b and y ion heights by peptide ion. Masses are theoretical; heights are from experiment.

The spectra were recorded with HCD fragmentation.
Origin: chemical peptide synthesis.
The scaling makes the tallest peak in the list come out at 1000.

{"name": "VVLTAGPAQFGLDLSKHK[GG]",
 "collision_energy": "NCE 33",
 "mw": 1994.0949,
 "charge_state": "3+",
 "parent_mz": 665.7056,
 "mz": [199.144,261.156,312.228,398.215,413.276,506.283,526.310,579.817,613.342,643.846,679.365,726.426,727.891,756.402,791.920,841.453,842.444,898.986,948.521,954.537,1011.558,1158.627,1286.685,1357.722,1454.775,1511.797],
 "rel_int": [1000,270,110,620,60,40,140,60,270,120,100,290,720,850,690,370,670,360,40,170,700,620,110,70,90,40],
 "assignment": ["b2","y1","b3","y2","b4","y8^2","y3","y9^2","y4","y10^2","y11^2","y5","y12^2","y13^2","y14^2","y6","y15^2","y16^2","y17^2","y7","y8","y9","y10","y11","y12","y13"]}

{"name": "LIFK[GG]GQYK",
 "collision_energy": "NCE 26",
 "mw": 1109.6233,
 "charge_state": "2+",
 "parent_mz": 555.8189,
 "mz": [147.113,227.175,310.176,374.244,438.235,442.735,495.256,499.277,616.382,737.394,801.462,884.462,964.525,997.547],
 "rel_int": [50,280,40,20,10,400,200,110,50,180,20,1000,30,80],
 "assignment": ["y1","b2","y2","b3","y3","y6^2","y4","y7^2","b4","y5","b6","y6","b7","y7"]}

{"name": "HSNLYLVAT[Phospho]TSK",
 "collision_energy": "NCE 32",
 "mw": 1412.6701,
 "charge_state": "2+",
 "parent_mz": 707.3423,
 "mz": [147.113,225.098,234.145,335.193,339.141,414.224,452.225,615.289,686.312,728.373,827.441,898.478,962.459,1075.543,1189.586,1276.618],
 "rel_int": [270,1000,320,240,250,70,400,390,60,450,420,190,60,80,210,110],
 "assignment": ["y1","b2","y2","y3","b3","b7^2","b4","b5","y6","b6","b7","b8","y8","y9","y10","y11"]}

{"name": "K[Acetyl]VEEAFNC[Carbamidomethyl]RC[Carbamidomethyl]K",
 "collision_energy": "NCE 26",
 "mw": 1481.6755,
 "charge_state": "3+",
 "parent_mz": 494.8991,
 "mz": [270.181,369.163,399.224,442.697,478.215,528.266,542.737,607.258,623.275,656.792,737.318,884.387,955.424],
 "rel_int": [90,10,20,30,100,10,110,1000,30,360,50,30,20],
 "assignment": ["b2","y5^2","b3","y6^2","y7^2","b4","y8^2","y9^2","y4","y10^2","y5","y6","y7"]}

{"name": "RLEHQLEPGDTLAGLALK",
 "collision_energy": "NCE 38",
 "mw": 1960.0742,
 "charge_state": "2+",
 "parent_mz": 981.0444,
 "mz": [147.113,260.197,331.234,399.235,501.340,536.294,572.377,588.294,638.818,664.353,695.360,730.878,759.389,777.437,786.508,815.931,906.479,1175.580,1517.771],
 "rel_int": [300,230,160,120,70,60,50,160,360,130,160,100,150,160,40,40,1000,270,70],
 "assignment": ["y1","y2","y3","b3","y5","b4","y6","b10^2","b11^2","b5","b12^2","b13^2","b14^2","b6","y8","b15^2","b7","b10","b14"]}

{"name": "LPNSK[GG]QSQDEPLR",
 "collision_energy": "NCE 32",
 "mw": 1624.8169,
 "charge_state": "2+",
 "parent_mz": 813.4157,
 "mz": [175.119,211.144,325.187,385.256,514.298,607.810,629.325,651.326,654.357,708.347,756.874,757.384,844.416,972.474,1112.533,1214.612,1241.576,1301.644,1415.687],
 "rel_int": [130,90,90,330,400,50,110,110,60,40,1000,520,560,510,80,210,50,390,370],
 "assignment": ["y1","b2","b3","y3","y4","y9^2","y5","y10^2","b5","y11^2","y12^2","y6","y7","y8","b9","y9","b10","y10","y11"]}

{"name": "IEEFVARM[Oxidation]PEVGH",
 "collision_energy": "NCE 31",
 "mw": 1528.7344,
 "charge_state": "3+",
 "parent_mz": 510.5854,
 "mz": [156.077,213.098,243.134,312.167,372.177,421.203,441.209,456.721,506.256,519.245,538.262,579.790,644.311,659.329,685.297,708.832,841.398,912.436,1011.504],
 "rel_int": [840,590,710,190,130,50,20,240,230,20,140,410,1000,20,20,770,40,90,80],
 "assignment": ["y1","y2","b2","y3","b3","y7^2","y4","y8^2","y9^2","b4","y5","y10^2","y11^2","b11^2","y6","y12^2","y7","y8","y9"]}

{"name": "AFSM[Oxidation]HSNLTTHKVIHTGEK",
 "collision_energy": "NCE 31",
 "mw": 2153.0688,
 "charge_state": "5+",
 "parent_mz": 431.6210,
 "mz": [147.113,167.092,219.113,276.155,286.145,333.177,383.884,434.225,456.269,524.799,567.973,571.283,575.322,625.846,684.367,739.410,782.926,783.436,911.531],
 "rel_int": [640,50,190,50,180,350,60,1000,190,430,410,540,370,410,500,80,190,840,380],
 "assignment": ["y1","y3^2","b2","y2","y5^2","y3","y10^3","y4","y8^2","y9^2","y15^3","y5","y10^2","y11^2","y6","y13^2","y14^2","y7","y8"]}

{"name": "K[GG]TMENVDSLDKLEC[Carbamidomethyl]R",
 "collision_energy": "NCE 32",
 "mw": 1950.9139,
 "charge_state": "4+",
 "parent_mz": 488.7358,
 "mz": [175.119,335.150,344.193,353.189,359.663,409.197,410.703,464.192,467.245,475.233,493.237,510.761,568.274,577.276,604.276,617.808,674.830,705.371,718.319,739.351,804.871,817.387,820.398,933.482,1020.514,1135.541],
 "rel_int": [110,270,160,160,20,10,260,350,210,210,80,680,1000,580,210,130,110,310,510,60,20,30,470,90,50,60],
 "assignment": ["y1","y2","b2","y5^2","b5^2","b6^2","y6^2","y3","y7^2","b3","y12^3","y8^2","y9^2","y4","b4","y10^2","y11^2","y5","b5","y12^2","y13^2","b6","y6","y7","y8","y9"]}

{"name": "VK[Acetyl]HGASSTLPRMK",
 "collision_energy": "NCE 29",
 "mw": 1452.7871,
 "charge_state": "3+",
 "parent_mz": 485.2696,
 "mz": [147.113,266.157,270.181,311.669,322.699,405.709,407.240,524.284,531.307,535.299,592.814,622.331,644.391,654.348,677.867,709.363,745.439,810.410,832.471,1047.562],
 "rel_int": [130,120,110,20,30,30,60,80,1000,70,470,70,130,20,100,20,80,110,30,30],
 "assignment": ["y1","y4^2","b2","b6^2","y5^2","b8^2","b3","y10^2","y4","b5","y11^2","b6","y5","b12^2","y12^2","b7","y6","b8","y7","y10"]}

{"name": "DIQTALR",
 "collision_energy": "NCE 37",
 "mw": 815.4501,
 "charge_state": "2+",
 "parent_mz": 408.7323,
 "mz": [175.119,229.118,288.203,359.240,460.288,588.346],
 "rel_int": [1000,129,290,484,936,839],
 "assignment": ["y1","b2","y2","y3","y4","y5"]}

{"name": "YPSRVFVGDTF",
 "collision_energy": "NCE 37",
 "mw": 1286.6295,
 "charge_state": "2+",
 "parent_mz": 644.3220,
 "mz": [166.086,261.123,267.134,375.700,504.257,511.259,603.325,750.393,849.462,906.483,1021.510,1027.521,1122.558,1124.573],
 "rel_int": [600,60,330,20,210,20,100,270,140,130,1000,150,50,210],
 "assignment": ["y1","b2","y2","b6^2","b4","b9^2","b5","b6","b7","b8","b9","y9","b10","y10"]}